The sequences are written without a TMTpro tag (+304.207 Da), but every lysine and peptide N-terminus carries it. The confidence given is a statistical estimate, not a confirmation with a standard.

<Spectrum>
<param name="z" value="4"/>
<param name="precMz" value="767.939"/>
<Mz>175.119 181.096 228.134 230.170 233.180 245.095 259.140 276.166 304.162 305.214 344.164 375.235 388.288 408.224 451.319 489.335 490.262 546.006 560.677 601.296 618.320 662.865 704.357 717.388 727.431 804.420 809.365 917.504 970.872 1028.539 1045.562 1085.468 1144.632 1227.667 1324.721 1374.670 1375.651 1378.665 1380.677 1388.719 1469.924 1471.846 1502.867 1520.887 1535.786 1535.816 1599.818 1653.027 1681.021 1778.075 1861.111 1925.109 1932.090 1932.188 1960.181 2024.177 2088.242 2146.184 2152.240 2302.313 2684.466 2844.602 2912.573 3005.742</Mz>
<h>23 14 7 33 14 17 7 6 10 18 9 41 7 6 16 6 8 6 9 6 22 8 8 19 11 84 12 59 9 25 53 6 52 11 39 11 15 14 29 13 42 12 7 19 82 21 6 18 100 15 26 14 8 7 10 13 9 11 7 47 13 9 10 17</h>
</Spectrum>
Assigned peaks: y1 at 175.119, int VQ at 228.134, int PM(+15.99) at 245.095, y2-NH3 at 259.140, y2 at 276.166, tag ion at 305.214, int PM(+15.99)V at 344.164, y3 at 375.235, y4 at 490.262, y5-NH3 at 601.296, y5 at 618.320, y6 at 717.388, y7 at 804.420, y8 at 917.504, y9-NH3 at 1028.539, y9 at 1045.562, y10 at 1144.632, y11-CH4SO at 1227.667, y12-CH4SO at 1324.721, y12 at 1388.719, b5 at 1469.924, y14-CH4SO at 1535.816, y14 at 1599.818, a7 at 1653.027, b7 at 1681.021, b8 at 1778.075, b9-CH4SO at 1861.111, b9 at 1925.109, b10-CH4SO at 1960.181, b10 at 2024.177, b11-CH4SO at 2088.242, b11 at 2152.240
Peptide call: KGNKEPNPM(+15.99)VQLSVQDVTR
Confidence: near certain, 99%
Close rivals: -
Modifications: oxidation on M9
Formula: C114[13C]21H229N31[15N]6O40S
Share of listed intensity explained: 62%
Bond coverage: 13 of 18
Source protein: Extended synaptotagmin-1 (Esyt1, Q3U7R1)
Location: 484-502
Organism: Mus musculus

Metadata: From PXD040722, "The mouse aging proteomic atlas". The sample was prepared from Mus musculus. Sample conditions: strain: C57BL/6J; genotype: wild type; mixed in run: ages 6, 15, 24 and 30 months. Protease: trypsin. Instrument used: Orbitrap Fusion Lumos.